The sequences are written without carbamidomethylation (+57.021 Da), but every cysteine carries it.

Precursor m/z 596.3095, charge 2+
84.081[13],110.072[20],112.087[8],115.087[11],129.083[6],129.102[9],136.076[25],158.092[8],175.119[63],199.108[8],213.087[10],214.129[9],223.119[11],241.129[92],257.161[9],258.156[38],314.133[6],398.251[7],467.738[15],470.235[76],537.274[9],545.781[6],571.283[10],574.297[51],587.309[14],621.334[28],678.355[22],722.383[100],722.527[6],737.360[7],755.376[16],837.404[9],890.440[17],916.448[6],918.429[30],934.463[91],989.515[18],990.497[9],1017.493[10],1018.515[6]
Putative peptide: TRPDTPSYVR (99%)
Mods: none | Monoisotopic mass: 1190.6044 Da | Mass error: +0.1 ppm | Neutral mass: 1190.604 Da | Termini: one end was not made by the enzyme | Stretches of unproven order: P6-S7
Fragment matches: 722.383 [y6] | 241.129 [b2-NH3] | 934.463 [y8] | 470.235 [b4] | 175.119 [y1] | 258.156 [b2] | 918.429 [b8] | 621.334 [y5] | 136.076 [Y immonium] | 890.440 [a8] | 755.376 [b7] | 467.738 [y8 2+] | 587.309 [p-H2O 2+] | 1017.493 [b9] | 571.283 [b5] | 213.087 [PD internal] | 257.161 [y2-NH3] | 837.404 [y7] | 537.274 [y9-NH3 2+] | 112.087 [R-NH3 immonium] | 158.092 [y1-NH3] | 199.108 [TP internal] | 737.360 [b7-H2O] | 314.133 [PDT internal] | 545.781 [y9 2+] | 916.448 [y8-H2O]

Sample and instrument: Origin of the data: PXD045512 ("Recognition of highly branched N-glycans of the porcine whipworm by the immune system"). Taxon: Trichuris suis. Cleavage enzyme: trypsin. The spectra were recorded on Q Exactive.